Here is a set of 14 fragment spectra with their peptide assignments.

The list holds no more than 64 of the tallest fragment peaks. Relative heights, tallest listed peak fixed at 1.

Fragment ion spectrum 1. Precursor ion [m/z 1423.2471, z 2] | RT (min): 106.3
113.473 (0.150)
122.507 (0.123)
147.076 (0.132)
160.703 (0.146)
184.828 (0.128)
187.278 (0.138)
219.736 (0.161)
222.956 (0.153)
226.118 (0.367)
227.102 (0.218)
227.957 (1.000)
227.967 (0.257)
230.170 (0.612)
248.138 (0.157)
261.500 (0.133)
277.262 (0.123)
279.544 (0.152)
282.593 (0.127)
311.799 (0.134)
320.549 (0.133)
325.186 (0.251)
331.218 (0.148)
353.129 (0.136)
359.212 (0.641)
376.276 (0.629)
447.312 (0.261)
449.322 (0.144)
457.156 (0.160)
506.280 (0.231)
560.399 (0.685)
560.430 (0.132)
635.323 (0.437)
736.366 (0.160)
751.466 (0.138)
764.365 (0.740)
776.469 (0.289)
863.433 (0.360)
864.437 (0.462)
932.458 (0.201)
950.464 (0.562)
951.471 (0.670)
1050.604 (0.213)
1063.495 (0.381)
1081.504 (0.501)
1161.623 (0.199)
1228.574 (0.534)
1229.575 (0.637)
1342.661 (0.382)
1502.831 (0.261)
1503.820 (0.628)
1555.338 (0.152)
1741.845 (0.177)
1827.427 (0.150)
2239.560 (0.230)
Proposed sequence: (tmt)-EFEEVSMFLPQVESSVTDLAK(tmt) with an M+2 precursor (0.98)
Molecular formula: C122[13C]8H205N25[15N]2O41S; Theoretical neutral mass: 2842.4716 Da; Bond coverage: 13 of 20
Peak identities:
- 226.118: internal-PQ
- 230.170: intact tag
- 325.186: internal-PQV
- 331.218: a(1)
- 359.212: b(1)
- 376.276: y(1)
- 447.312: y(2)
- 506.280: b(2)
- 560.399: y(3)
- 635.323: b(3)
- 736.366: a(4)
- 764.365: b(4)
- 776.469: y(5)
- 863.433: b(5)
- 864.437: b(5)+i
- 932.458: b(6)-H2O
- 950.464: b(6)
- 951.471: b(6)+i
- 1063.495: b(7)-H2O
- 1081.504: b(7)
- 1161.623: y(9)-NH3
- 1228.574: b(8)
- 1229.575: b(8)+i
- 1502.831: y(12)

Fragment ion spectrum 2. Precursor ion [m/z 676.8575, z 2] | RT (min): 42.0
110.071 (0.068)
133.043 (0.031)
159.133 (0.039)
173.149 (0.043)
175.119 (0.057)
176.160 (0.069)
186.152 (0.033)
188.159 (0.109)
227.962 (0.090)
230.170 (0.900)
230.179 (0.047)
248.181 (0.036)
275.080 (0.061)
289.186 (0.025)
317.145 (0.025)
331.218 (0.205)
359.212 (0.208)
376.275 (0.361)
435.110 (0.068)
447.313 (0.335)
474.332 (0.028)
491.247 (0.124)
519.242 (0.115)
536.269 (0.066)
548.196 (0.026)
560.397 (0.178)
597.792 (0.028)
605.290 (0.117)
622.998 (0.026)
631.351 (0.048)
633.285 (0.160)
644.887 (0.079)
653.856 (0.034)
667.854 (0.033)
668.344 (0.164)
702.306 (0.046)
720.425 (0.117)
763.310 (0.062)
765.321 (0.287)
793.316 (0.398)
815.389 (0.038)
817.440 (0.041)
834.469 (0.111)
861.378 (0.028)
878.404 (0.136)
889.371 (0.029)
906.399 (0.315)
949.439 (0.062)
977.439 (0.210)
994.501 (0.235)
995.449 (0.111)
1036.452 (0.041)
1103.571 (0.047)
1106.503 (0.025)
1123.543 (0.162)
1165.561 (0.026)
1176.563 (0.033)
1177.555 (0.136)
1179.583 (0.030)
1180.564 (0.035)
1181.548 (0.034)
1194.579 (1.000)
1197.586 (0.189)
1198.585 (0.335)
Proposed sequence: (tmt)-EC(cam)NC(cam)LAK(tmt) (0.99)
Molecular formula: C50[13C]8H99N13[15N]2O17S2; Theoretical neutral mass: 1351.6994 Da; Bond coverage: 6 of 6
Peak identities:
- 133.043: immonium C(cam)
- 230.170: intact tag
- 275.080: internal-C(cam)N
- 331.218: a(1)
- 359.212: b(1)
- 376.275: y(1)
- 435.110: internal-C(cam)NC(cam)
- 447.313: y(2)
- 491.247: a(2)
- 519.242: b(2)
- 548.196: internal-C(cam)NC(cam)L
- 560.397: y(3)
- 605.290: a(3)
- 633.285: b(3)
- 667.854: p-H2O(2+)
- 668.344: p-NH3(2+)
- 720.425: y(4)
- 765.321: a(4)
- 793.316: b(4)
- 817.440: y(5)-NH3
- 834.469: y(5)
- 878.404: a(5)
- 889.371: b(5)-NH3
- 906.399: b(5)
- 949.439: a(6)
- 977.439: b(6)
- 994.501: y(6)

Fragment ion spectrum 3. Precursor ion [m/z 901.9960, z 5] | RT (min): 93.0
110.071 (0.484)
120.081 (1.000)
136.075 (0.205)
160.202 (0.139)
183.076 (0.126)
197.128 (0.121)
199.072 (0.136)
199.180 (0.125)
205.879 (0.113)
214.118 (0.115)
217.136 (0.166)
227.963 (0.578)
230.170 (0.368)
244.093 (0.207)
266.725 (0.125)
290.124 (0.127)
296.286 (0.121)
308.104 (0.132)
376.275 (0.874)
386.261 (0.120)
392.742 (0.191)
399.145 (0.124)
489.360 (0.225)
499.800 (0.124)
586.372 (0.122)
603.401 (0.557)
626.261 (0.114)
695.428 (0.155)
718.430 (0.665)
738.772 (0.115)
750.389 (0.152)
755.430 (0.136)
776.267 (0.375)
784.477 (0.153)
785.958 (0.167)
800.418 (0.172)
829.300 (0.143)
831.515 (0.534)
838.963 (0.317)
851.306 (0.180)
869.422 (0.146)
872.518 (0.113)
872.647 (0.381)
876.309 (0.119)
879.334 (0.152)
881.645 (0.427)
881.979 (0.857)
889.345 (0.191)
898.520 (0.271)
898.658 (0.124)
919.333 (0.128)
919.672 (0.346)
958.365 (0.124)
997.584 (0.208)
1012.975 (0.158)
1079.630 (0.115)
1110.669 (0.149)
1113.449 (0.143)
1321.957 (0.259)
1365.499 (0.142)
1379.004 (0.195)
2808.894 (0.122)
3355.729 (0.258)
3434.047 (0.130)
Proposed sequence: TC(cam)HFDDIHSSC(cam)DGPQDHDDNC(cam)ELMLLNEATFLDNLK(tmt) (0.90)
Molecular formula: C185[13C]4H286N51[15N]O68S4; Theoretical neutral mass: 4504.9507 Da; Bond coverage: 13 of 35
Peak identities:
- 110.071: immonium H
- 120.081: immonium F
- 230.170: intact tag
- 244.093: internal-QD
- 376.275: y(1)
- 399.145: b(3)
- 489.360: y(2)
- 586.372: y(3)-NH3
- 603.401: y(3)
- 718.430: y(4)
- 776.267: b(6)
- 831.515: y(5)
- 879.334: b(15)(2+)
- 881.645: b(22)(3+)
- 881.979: b(22)(3+)+i
- 889.345: b(7)
- 919.333: b(23)(3+)
- 919.672: b(23)(3+)+i
- 1079.630: y(7)
- 1113.449: b(9)
- 1321.957: b(22)(2+)

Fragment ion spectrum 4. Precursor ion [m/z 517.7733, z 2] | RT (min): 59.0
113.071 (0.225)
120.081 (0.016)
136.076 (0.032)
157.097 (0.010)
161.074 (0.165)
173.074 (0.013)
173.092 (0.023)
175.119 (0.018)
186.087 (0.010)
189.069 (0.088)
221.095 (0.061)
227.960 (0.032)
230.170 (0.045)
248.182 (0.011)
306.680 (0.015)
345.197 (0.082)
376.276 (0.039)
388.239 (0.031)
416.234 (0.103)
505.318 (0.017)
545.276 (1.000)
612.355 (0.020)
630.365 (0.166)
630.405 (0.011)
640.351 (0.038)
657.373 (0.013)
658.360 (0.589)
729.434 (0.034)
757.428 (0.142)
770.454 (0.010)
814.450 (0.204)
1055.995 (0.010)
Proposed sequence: (tmt)-DAEIVGMA (0.99)
Molecular formula: C41[13C]4H76N9[15N]O15S; Theoretical neutral mass: 1033.5317 Da; Bond coverage: 6 of 7
Peak identities:
- 157.097: internal-VG
- 161.074: internal-GM-CO
- 189.069: internal-GM
- 221.095: y(2)
- 230.170: intact tag
- 345.197: b(1)
- 388.239: a(2)
- 416.234: b(2)
- 545.276: b(3)
- 630.365: a(4)
- 640.351: b(4)-H2O
- 658.360: b(4)
- 729.434: a(5)
- 757.428: b(5)
- 814.450: b(6)

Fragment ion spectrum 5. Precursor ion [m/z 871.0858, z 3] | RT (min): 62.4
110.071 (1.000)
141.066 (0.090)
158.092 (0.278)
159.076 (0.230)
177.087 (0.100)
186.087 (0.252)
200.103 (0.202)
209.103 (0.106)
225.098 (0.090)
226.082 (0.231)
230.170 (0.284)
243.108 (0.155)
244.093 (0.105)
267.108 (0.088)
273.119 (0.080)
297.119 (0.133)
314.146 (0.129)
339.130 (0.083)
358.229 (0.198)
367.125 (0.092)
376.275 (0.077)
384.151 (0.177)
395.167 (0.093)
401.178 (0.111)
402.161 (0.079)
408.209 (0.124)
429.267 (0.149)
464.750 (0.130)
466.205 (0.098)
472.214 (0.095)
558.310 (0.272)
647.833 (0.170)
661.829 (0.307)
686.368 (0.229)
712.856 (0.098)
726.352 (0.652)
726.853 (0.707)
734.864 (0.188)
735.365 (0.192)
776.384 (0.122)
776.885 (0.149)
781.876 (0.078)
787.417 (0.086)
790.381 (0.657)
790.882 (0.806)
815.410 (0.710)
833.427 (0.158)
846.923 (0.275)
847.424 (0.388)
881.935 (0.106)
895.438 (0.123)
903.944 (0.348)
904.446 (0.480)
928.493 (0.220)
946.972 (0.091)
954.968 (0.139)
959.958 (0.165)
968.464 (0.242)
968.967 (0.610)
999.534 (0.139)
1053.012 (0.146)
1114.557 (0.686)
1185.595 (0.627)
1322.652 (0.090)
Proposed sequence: (tmt)-QAEQELADAHEQLNEVSAQNAS (0.99)
Molecular formula: C104[13C]4H172N31[15N]O43; Theoretical neutral mass: 2610.2361 Da; Bond coverage: 16 of 21
Peak identities:
- 110.071: immonium H
- 158.092: internal-NA-CO
- 159.076: y(2)-H2O
- 177.087: y(2)
- 186.087: internal-NA
- 200.103: internal-AQ
- 209.103: internal-AH
- 226.082: internal-NE-H2O
- 230.170: intact tag
- 243.108: internal-QN
- 244.093: internal-NE
- 267.108: internal-HE
- 273.119: y(3)-H2O
- 314.146: internal-AQN
- 358.229: b(1)
- 395.167: internal-HEQ
- 401.178: y(4)-H2O
- 402.161: y(4)-NH3
- 429.267: b(2)
- 466.205: internal-AHEQ
- 472.214: y(5)-H2O
- 558.310: b(3)
- 661.829: b(10)(2+)
- 686.368: b(4)
- 726.352: b(11)(2+)
- 726.853: b(11)(2+)+i
- 787.417: a(5)
- 790.381: b(12)(2+)
- 790.882: b(12)(2+)+i
- 815.410: b(5)
- 846.923: b(13)(2+)
- 847.424: b(13)(2+)+i
- 895.438: b(14)-NH3(2+)
- 903.944: b(14)(2+)
- 904.446: b(14)(2+)+i
- 928.493: b(6)
- 959.958: b(15)-NH3(2+)
- 968.464: b(15)(2+)
- 999.534: b(7)
- 1053.012: b(17)-NH3(2+)
- 1114.557: b(8)
- 1185.595: b(9)
- 1322.652: b(10)

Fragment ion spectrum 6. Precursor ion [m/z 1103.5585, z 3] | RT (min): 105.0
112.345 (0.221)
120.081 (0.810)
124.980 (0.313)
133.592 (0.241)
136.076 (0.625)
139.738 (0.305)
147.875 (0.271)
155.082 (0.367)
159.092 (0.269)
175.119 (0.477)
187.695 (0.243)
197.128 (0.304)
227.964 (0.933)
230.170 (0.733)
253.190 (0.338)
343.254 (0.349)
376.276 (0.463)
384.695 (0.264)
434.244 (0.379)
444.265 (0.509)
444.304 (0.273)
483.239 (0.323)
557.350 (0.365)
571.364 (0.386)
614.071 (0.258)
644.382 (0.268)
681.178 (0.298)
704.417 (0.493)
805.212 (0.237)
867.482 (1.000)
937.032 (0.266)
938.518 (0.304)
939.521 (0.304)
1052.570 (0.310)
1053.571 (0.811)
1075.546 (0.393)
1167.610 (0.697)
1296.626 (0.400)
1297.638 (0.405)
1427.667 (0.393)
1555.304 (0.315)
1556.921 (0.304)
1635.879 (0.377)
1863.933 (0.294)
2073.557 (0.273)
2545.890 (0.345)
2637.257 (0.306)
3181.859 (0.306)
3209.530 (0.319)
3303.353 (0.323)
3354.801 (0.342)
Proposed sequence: (tmt)-VDLFYANDEMIGVSDEINPLYQYTIR with an M+1 precursor (0.90)
Molecular formula: C147[13C]4H228N33[15N]O47S; Theoretical neutral mass: 3306.6321 Da; Bond coverage: 10 of 25
Peak identities:
- 120.081: immonium F
- 136.076: immonium Y
- 175.119: y(1)
- 230.170: intact tag
- 444.265: b(2)
- 557.350: b(3)
- 704.417: b(4)
- 867.482: b(5)
- 938.518: b(6)
- 939.521: b(6)+i
- 1052.570: b(7)
- 1053.571: y(8)
- 1296.626: b(9)
- 1297.638: b(9)+i
- 1427.667: b(10)
- 1863.933: y(16)-NH3

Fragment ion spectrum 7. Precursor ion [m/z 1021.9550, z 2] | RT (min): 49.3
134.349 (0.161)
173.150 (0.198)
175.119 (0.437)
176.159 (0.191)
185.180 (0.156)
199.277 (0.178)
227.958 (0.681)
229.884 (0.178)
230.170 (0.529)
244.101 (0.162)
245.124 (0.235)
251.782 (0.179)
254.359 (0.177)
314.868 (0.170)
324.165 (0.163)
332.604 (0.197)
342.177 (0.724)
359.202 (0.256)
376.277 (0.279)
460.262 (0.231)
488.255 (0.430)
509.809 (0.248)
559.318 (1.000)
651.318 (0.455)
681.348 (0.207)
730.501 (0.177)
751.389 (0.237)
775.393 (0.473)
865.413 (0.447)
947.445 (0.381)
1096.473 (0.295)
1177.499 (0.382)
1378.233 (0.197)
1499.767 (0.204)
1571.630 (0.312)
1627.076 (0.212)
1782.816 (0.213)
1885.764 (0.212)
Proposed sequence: (tmt)-EEYVDDDGDTDSIPSR with an M+1 precursor (0.99)
Molecular formula: C81[13C]4H129N20[15N]O37; Theoretical neutral mass: 2040.8963 Da; Bond coverage: 8 of 15
Peak identities:
- 175.119: y(1)
- 230.170: intact tag
- 245.124: y(2)-NH3
- 342.177: y(3)-NH3
- 359.202: y(3)
- 460.262: a(2)
- 488.255: b(2)
- 559.318: y(5)
- 651.318: b(3)
- 775.393: y(7)
- 865.413: b(5)
- 947.445: y(9)
- 1177.499: y(11)

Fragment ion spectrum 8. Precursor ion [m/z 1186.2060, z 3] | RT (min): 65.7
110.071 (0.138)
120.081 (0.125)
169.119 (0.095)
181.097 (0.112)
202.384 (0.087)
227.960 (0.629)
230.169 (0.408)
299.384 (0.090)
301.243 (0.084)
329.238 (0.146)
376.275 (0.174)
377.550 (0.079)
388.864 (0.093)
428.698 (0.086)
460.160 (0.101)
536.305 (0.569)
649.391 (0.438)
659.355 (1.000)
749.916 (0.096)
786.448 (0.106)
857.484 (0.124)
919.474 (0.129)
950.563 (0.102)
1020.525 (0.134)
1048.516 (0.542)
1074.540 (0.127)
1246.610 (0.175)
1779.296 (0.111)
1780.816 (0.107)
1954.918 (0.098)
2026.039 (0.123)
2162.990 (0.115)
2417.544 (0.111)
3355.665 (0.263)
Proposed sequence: (tmt)-VTNDPYEPTFLDNNC(cam)GEDNGGC(cam)AHIC(cam)K(tmt) with an M+1 precursor (0.85)
Molecular formula: C143[13C]8H229N39[15N]2O52S3; Theoretical neutral mass: 3554.5906 Da; Bond coverage: 11 of 26
Peak identities:
- 110.071: immonium H
- 120.081: immonium F
- 230.169: intact tag
- 301.243: a(1)
- 329.238: b(1)
- 376.275: y(1)
- 536.305: y(2)
- 649.391: y(3)
- 659.355: b(4)
- 786.448: y(4)
- 857.484: y(5)
- 919.474: b(6)
- 1020.525: a(7)
- 1048.516: b(7)
- 1074.540: y(7)
- 1246.610: b(9)

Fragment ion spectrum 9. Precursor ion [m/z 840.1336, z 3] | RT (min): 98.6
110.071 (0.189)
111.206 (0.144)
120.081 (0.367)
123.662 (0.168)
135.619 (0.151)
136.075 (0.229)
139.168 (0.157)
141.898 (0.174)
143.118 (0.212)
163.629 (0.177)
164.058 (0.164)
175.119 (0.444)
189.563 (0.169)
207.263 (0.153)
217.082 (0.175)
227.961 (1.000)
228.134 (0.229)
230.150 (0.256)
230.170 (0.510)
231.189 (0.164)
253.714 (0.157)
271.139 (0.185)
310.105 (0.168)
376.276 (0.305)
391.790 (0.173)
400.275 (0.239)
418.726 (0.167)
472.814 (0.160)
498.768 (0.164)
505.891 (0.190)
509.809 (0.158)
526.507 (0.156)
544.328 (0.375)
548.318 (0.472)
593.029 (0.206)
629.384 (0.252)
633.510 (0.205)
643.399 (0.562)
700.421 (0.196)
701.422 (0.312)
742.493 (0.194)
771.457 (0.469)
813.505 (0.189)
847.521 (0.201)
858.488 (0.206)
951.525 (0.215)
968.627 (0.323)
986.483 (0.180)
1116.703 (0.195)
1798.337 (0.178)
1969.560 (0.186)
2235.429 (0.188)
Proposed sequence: (tmt)-AVGSVQSTDAEQFQVLNLILR with an M+1 precursor (0.90)
Molecular formula: C108[13C]4H186N29[15N]O35; Theoretical neutral mass: 2516.3801 Da; Bond coverage: 7 of 20
Peak identities:
- 120.081: immonium F
- 175.119: y(1)
- 230.170: intact tag
- 400.275: b(2)
- 544.328: b(4)
- 643.399: b(5)
- 771.457: b(6)
- 858.488: b(7)
- 968.627: y(8)

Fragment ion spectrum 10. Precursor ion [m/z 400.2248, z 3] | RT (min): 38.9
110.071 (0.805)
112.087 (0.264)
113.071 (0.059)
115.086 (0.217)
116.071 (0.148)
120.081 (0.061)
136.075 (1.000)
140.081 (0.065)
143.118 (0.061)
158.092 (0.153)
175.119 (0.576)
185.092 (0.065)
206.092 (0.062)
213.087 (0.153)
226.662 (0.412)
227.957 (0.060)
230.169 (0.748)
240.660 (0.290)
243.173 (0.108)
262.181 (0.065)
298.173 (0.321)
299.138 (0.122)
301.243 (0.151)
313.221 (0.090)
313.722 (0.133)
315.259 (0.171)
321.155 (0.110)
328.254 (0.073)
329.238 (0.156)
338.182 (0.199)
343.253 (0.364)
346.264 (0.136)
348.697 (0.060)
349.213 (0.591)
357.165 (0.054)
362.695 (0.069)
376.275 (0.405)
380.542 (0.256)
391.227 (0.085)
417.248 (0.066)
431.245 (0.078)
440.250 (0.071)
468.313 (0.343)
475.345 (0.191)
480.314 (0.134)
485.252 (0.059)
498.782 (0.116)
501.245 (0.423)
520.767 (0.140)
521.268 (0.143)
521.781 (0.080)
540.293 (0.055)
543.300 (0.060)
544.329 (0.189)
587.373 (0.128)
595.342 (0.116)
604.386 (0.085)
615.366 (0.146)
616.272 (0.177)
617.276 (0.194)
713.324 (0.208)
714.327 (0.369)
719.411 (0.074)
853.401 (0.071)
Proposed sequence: (tmt)-VRPDYYR with an M+1 precursor (0.99)
Molecular formula: C52[13C]4H85N14[15N]O14; Theoretical neutral mass: 1196.6505 Da; Bond coverage: 6 of 6
Peak identities:
- 112.087: immonium R-NH3
- 136.075: immonium Y
- 158.092: y(1)-NH3
- 175.119: y(1)
- 230.169: intact tag
- 243.173: b(2)(2+)
- 301.243: a(1)
- 321.155: y(2)-NH3
- 329.238: b(1)
- 338.182: y(2)
- 349.213: b(4)(2+)
- 357.165: y(5)(2+)
- 468.313: b(2)-NH3
- 501.245: y(3)
- 616.272: y(4)
- 617.276: y(4)+i
- 713.324: y(5)
- 714.327: y(5)+i

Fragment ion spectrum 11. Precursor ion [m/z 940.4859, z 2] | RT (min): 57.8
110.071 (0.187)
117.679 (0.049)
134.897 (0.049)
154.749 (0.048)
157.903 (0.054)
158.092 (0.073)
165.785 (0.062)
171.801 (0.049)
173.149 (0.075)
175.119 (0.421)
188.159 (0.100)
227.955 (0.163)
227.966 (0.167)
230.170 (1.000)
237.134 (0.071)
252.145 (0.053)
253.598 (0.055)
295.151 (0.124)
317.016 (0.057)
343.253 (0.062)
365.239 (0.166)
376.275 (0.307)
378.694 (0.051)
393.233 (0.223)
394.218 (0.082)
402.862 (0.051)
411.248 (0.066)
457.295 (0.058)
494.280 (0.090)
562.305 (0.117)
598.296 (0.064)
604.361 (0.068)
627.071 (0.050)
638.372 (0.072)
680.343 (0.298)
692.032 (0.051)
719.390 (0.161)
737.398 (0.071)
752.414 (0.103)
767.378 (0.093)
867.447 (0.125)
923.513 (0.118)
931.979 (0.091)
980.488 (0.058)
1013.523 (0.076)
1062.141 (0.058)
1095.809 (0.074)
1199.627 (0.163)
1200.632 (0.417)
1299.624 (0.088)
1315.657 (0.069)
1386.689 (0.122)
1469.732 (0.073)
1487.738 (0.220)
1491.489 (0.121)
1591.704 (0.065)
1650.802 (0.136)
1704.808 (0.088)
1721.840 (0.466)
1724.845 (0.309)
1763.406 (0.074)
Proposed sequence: (tmt)-YTADSVNGFNAVVHR with an M+1 precursor (0.98)
Molecular formula: C80[13C]4H128N23[15N]O25; Theoretical neutral mass: 1877.9587 Da; Bond coverage: 8 of 14
Peak identities:
- 110.071: immonium H
- 158.092: y(1)-NH3
- 175.119: y(1)
- 230.170: intact tag
- 295.151: y(2)-NH3
- 365.239: a(1)
- 393.233: b(1)
- 394.218: y(3)-NH3
- 411.248: y(3)
- 494.280: b(2)
- 680.343: b(4)
- 767.378: b(5)
- 980.488: b(7)
- 1013.523: y(9)
- 1199.627: y(11)
- 1200.632: y(11)+i

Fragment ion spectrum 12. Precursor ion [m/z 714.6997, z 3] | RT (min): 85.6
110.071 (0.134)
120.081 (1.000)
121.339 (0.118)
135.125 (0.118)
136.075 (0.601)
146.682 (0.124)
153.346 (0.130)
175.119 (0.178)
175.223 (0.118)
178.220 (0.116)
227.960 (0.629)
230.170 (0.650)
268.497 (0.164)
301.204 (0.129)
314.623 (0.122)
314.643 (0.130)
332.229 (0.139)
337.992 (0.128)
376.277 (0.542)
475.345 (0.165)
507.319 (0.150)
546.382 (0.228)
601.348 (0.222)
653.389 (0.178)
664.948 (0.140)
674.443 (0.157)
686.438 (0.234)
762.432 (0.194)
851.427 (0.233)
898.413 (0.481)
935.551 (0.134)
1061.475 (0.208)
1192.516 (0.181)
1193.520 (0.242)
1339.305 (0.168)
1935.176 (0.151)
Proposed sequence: (tmt)-DQFYDYMFQQAVK(tmt) with an M+1 precursor (0.99)
Molecular formula: C94[13C]8H147N19[15N]2O27S; Theoretical neutral mass: 2140.0705 Da; Bond coverage: 7 of 12
Peak identities:
- 120.081: immonium F
- 136.075: immonium Y
- 230.170: intact tag
- 376.277: y(1)
- 475.345: y(2)
- 546.382: y(3)
- 674.443: y(4)
- 898.413: b(5)
- 1061.475: b(6)
- 1192.516: b(7)
- 1193.520: b(7)+i

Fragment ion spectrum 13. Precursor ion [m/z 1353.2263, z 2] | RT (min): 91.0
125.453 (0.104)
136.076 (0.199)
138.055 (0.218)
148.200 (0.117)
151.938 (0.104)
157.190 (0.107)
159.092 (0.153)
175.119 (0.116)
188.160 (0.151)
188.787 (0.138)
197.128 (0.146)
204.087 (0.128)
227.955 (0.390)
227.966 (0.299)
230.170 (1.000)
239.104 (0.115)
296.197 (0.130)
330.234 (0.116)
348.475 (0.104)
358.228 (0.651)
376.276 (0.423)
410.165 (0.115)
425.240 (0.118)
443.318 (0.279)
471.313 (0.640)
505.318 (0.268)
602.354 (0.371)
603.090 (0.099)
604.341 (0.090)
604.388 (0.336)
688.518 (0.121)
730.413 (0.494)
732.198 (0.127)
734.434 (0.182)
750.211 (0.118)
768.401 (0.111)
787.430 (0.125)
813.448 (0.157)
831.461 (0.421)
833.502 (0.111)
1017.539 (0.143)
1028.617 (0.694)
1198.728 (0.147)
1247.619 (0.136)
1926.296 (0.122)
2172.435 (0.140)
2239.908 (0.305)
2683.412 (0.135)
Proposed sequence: (tmt)-QIMQTWTEQMGLPVVEVEK(tmt) with an M+1 precursor (0.99)
Molecular formula: C115[13C]8H200N26[15N]2O35S2; Theoretical neutral mass: 2703.4381 Da; Bond coverage: 12 of 18
Peak identities:
- 159.092: immonium W
- 197.128: internal-PV
- 230.170: intact tag
- 296.197: internal-PVV
- 330.234: a(1)
- 358.228: b(1)
- 376.276: y(1)
- 425.240: internal-PVVE
- 443.318: a(2)
- 471.313: b(2)
- 505.318: y(2)
- 602.354: b(3)
- 604.388: y(3)
- 730.413: b(4)
- 813.448: b(5)-H2O
- 831.461: b(5)
- 1017.539: b(6)
- 1028.617: y(7)
- 1198.728: y(9)
- 1247.619: b(8)

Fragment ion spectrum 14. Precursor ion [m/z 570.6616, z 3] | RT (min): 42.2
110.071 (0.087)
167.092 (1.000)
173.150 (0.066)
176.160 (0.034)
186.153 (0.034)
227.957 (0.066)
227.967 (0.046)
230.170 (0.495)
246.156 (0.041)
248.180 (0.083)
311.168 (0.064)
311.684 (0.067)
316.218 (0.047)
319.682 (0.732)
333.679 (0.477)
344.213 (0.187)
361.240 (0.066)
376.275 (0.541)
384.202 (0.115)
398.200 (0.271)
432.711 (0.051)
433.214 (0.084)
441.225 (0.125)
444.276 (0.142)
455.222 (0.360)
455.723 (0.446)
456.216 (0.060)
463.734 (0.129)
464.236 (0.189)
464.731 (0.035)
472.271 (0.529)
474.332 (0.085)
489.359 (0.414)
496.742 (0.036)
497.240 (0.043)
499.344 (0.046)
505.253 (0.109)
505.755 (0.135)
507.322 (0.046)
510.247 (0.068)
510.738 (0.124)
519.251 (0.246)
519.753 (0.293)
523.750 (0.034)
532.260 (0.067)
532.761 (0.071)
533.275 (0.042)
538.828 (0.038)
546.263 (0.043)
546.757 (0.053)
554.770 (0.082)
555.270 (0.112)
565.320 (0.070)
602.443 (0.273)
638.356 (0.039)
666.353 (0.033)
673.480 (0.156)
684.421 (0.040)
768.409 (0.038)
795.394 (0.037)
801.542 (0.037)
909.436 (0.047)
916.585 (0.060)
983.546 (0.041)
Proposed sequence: (tmt)-NQH(cam)ENQAILK(tmt) (0.90)
Molecular formula: C68[13C]8H126N20[15N]2O22; Theoretical neutral mass: 1708.9626 Da; Bond coverage: 9 of 9
Peak identities:
- 110.071: immonium H
- 230.170: intact tag
- 316.218: a(1)
- 333.679: b(3)(2+)
- 344.213: b(1)
- 376.275: y(1)
- 398.200: b(4)(2+)
- 444.276: a(2)
- 455.222: b(5)(2+)
- 472.271: b(2)
- 489.359: y(2)
- 510.247: b(6)-H2O(2+)
- 510.738: b(6)-NH3(2+)
- 519.251: b(6)(2+)
- 519.753: b(6)(2+)+i
- 554.770: b(7)(2+)
- 555.270: b(7)(2+)+i
- 602.443: y(3)
- 638.356: a(3)
- 666.353: b(3)
- 673.480: y(4)
- 795.394: b(4)
- 801.542: y(5)
- 909.436: b(5)

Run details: Sampled organism(s): Drosophila melanogaster. Sample conditions: material: embryos; time: 18-24 h after egg laying; extract: anti-HA immunoprecipitation; mixed conditions: BRWD3-HA IP and Oregon-R control IP, 3 replicates each. Digestion: trypsin. Instrument = Orbitrap Fusion; fragmentation = HCD.